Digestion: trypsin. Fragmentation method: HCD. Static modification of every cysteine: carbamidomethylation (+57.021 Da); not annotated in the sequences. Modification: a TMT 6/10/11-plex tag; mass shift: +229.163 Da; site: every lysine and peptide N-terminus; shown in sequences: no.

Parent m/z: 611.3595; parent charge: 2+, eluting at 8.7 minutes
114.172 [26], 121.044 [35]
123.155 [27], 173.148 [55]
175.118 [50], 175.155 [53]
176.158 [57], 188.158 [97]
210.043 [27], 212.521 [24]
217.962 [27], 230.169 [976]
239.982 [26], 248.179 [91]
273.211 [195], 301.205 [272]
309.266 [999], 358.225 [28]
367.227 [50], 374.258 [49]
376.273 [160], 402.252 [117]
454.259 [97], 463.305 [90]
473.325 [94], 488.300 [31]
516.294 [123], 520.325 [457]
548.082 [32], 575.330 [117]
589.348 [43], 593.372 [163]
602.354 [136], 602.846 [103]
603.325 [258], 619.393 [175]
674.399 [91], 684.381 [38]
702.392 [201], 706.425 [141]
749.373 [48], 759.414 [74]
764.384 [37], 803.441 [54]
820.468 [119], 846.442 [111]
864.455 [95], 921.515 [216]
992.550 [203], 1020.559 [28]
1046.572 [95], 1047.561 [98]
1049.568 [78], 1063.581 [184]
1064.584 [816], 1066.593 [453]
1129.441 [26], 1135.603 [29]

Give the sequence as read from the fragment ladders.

The 2+ precursor at m/z 611.3595 corresponds to a neutral mass of 1220.704 Da.

Stepping through the y ions from the C-terminus, beginning from water plus a proton (19.018):
y1 376.273: +357.255 = K(+229.16)
y2 463.305: +87.032 = S
y3 520.325: +57.020 = G
y4 619.393: +99.068 = V
y5 706.425: +87.032 = S
y6 820.468: +114.043 = N
y7 921.515: +101.047 = T
MH+ - last y ion: 300.20 = A with the terminal +229.16

b series, read from the N-terminus, beginning at a proton (1.007):
b1 301.205: +300.198 = A with the terminal +229.16
b2 402.252: +101.047 = T
b3 516.294: +114.042 = N
b4 603.325: +87.031 = S
b5 702.392: +99.067 = V
b6 759.414: +57.022 = G
b7 846.442: +87.028 = S
Interval from the last b ion to the full peptide (MH+ less H2O): 357.26 = K(+229.16)

With a calculated mass of 1220.713 Da, ATNSVGSK is the matched peptide.

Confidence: firm
Peaks accounted for:
- 230.17: whole tag
- 273.21: a_1
- 301.21: b_1
- 374.26: a_2
- 376.27: y_1
- 402.25: b_2
- 463.31: y_2
- 488.30: a_3
- 516.29: b_3
- 520.33: y_3
- 575.33: a_4
- 602.35: prec-H2O(2+)
- 602.85: prec-NH3(2+)
- 603.33: b_4
- 619.39: y_4
- 674.40: a_5
- 684.38: b_5-H2O
- 702.39: b_5
- 706.43: y_5
- 759.41: b_6
- 803.44: y_6-NH3
- 820.47: y_6
- 846.44: b_7
- 921.52: y_7